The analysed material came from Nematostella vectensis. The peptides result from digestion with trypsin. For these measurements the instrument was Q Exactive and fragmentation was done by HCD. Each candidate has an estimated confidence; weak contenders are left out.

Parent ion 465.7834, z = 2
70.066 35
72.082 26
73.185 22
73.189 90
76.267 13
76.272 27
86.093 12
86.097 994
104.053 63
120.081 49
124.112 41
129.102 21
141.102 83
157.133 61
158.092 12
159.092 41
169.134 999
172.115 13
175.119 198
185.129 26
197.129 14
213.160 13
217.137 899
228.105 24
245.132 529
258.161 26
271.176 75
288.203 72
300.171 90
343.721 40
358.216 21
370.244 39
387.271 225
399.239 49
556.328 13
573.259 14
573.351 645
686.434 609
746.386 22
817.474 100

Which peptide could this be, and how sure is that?
#1 LMIWVLR - confident, 99%

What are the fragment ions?
175.119 y1; 288.203 y2; 387.271 y3; 573.351 y4; 686.434 y5; 343.721 y5(2+); 817.474 y6; 245.132 b2; 358.216 b3; 158.092 y1-NH3; 271.176 y2-NH3; 370.244 y3-NH3; 556.328 y4-NH3; 217.137 a2; 213.160 int VL; 300.171 int IW; 399.239 int IWV; 72.082 imm V; 86.097 imm L/I; 104.053 imm M; 159.092 imm W

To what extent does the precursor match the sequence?
m/z calculated: 465.7833. Resulting error: +0.2 ppm.

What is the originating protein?
C2H2-type domain-containing protein (NEMVEDRAFT_v1g214655, A7SMS5), residues 690 to 696 (not unique: other genes encoding it, 1).

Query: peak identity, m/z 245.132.
m/z 245.132 = b2; the first 2 residues (LM), charge 1+.